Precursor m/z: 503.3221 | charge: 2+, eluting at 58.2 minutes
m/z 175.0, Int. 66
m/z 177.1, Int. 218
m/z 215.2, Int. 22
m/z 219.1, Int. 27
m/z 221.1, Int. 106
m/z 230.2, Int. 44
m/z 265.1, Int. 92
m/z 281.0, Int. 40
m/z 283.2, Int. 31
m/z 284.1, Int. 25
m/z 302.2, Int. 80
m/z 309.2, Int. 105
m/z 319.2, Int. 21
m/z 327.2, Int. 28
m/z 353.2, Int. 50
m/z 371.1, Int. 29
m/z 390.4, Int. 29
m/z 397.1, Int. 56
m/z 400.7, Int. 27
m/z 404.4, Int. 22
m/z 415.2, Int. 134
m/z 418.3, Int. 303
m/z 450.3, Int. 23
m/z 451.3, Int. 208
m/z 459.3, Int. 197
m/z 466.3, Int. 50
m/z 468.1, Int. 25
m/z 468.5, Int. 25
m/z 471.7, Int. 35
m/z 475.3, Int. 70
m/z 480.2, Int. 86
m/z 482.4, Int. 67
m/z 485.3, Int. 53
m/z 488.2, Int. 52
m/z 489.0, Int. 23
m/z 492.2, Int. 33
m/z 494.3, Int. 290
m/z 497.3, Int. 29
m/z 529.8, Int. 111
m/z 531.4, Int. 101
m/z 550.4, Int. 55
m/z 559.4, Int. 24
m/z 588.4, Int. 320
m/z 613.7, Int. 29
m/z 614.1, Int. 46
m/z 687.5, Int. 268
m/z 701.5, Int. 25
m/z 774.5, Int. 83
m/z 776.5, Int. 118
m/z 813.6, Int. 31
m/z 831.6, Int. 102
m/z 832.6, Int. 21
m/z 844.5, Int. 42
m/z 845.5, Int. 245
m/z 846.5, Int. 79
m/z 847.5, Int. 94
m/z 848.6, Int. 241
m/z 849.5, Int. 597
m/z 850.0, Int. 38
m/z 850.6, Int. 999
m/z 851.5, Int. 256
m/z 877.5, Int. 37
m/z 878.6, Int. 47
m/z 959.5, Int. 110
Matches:
1. [TMTpro]-IIGVSGR (60%)
2. [TMTpro]-LGVLSGR (35%)
The fragments do not clearly separate these candidates.
Observed mass: 1004.630 Da
Ion assignments (best match): 175.0 (y_1), 319.2 (y_3), 475.3 (y_5), 531.4 (b_2), 687.5 (b_4), 774.5 (b_5), 831.6 (b_6), 215.2 (y_2-17), 302.2 (y_3-17), 813.6 (b_6-18), 390.4 (a_1), 418.3 (y_4 or b_1), 588.4 (y_6 or b_3), 494.3 (precursor-18^2+), 832.6 (b_6 13C)

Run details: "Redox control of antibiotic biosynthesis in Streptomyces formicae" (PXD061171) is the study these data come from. The origin of the sample is Streptomyces formicae. Conditions of this sample: material: whole-cell biomass; medium: SFM agar; time: 5 days growth. Digested with trypsin. The fragmentation method was CID, and the measurements were made on Orbitrap Eclipse. Fragments were measured at unit resolution, so match them within 0.5 m/z.